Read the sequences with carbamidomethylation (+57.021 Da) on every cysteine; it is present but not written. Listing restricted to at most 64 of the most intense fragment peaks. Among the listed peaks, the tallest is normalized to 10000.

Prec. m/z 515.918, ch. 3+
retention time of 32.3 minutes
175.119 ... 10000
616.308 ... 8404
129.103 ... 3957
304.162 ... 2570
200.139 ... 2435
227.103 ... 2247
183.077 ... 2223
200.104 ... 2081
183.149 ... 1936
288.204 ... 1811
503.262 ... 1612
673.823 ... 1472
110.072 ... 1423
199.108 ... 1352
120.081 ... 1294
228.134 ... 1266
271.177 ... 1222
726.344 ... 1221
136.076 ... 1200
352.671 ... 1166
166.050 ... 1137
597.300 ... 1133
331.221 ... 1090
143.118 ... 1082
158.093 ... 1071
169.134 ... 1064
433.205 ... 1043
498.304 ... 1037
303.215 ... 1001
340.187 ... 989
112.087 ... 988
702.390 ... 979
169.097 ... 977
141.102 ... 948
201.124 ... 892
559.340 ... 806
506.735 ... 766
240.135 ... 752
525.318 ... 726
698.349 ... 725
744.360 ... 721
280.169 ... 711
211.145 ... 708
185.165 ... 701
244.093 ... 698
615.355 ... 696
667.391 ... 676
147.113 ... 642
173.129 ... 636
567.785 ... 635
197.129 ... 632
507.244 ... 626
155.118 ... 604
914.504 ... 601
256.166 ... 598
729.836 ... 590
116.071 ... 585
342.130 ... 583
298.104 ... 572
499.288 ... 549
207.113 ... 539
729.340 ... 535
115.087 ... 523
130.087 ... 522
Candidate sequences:
  AQDPELMSDVERR - near certain, 99%
Molecular formula: C62H104N20O24S | Cleavages seen: 7 of 12 | Observed mass: 1544.732 Da | Cleavage: one end was not made by the enzyme | Order taken from the database: A1-Q2, L6-D9, V10-E11
Marked peaks:
R-NH3 immonium: 112.087
y1-NH3: 158.093
y1: 175.119
b2-NH3: 183.077
b2: 200.104
y4++: 280.169
b3-NH3: 298.104
y2: 331.221
int PEL: 340.187
int DPE: 342.130
y8++: 503.262
y9++: 567.785
y10++: 616.308
y11++: 673.823
y12-NH3++: 729.340
y12-NH3++ isotope: 729.836
y6-NH3: 744.360

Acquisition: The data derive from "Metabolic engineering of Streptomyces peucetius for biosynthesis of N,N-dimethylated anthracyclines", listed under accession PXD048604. Sample source (organism): Streptomyces peucetius subsp. caesius. The sample was digested using trypsin. Instrument = Q Exactive HF; fragmentation = HCD.